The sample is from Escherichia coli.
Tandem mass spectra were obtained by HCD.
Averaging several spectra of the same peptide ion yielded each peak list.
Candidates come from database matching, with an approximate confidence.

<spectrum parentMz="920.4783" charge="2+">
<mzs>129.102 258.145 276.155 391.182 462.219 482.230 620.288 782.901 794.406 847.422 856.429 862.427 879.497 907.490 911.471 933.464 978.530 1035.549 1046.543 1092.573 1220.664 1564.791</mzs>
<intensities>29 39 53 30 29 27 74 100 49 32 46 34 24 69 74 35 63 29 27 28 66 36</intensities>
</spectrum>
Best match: RMGHAGAIIAGGKGTADEK
Posterior probability: 99%
Share of listed intensity explained: 95% | Source protein: Succinate--CoA ligase [ADP-forming] subunit alpha (sucD, P0AGE9) | Residues: 244-262 | Taxon: Escherichia coli | Residues the ladder does not order: R1-H4, A5-I8, G14-T15
Interpreted peaks: {"b17^2": 782.901, "y6": 620.288, "prec-H2O^2": 911.471, "b9": 907.490, "b13": 1220.664, "b10": 978.530, "y2": 276.155, "b8": 794.406, "y2-H2O": 258.145, "b17": 1564.791, "y10": 933.464, "y9": 862.427, "b18^2": 847.422, "y3": 391.182, "y1-H2O": 129.102, "y4": 462.219, "b11": 1035.549, "b12": 1092.573, "y11": 1046.543, "b4": 482.230, "a9": 879.497}